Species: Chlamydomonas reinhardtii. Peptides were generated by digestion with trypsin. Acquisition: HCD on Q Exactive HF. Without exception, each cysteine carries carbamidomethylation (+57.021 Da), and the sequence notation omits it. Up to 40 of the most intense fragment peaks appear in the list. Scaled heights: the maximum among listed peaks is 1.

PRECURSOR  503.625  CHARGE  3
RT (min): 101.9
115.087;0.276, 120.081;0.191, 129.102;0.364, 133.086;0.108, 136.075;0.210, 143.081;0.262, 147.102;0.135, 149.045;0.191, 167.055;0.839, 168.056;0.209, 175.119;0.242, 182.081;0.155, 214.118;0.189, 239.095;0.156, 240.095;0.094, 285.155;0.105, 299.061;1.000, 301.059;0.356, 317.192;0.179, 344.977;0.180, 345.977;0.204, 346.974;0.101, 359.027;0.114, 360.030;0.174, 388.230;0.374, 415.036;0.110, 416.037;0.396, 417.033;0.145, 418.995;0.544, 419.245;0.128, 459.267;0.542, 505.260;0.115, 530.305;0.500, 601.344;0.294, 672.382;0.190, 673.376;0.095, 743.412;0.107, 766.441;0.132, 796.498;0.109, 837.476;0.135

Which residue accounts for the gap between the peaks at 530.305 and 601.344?
Difference 71.039, in line with alanine (A) (residue mass 71.037).

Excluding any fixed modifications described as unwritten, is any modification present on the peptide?
No modifications to list.

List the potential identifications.
LKVPDAAAAAAAAAAAR
Confidence in the match: 99%
Not ruled out: nothing close

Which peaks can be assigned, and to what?
y1 (175.119), y3 (317.192), y4 (388.230), y5 (459.267), y6 (530.305), y7 (601.344), y8 (672.382), y9 (743.412), b8 (766.441), b9 (837.476), b9 2+ (419.245), int. AAA (214.118), int. AAAA (285.155)

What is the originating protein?
Calponin-homology (CH) domain-containing protein (CHLRE_10g418150v5, A0A2K3D8Z6), residues 153 to 169.

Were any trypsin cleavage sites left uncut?
1, C-terminal to K2.

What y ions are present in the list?
y1, y3, y4, y5, y6, y7, y8 and y9.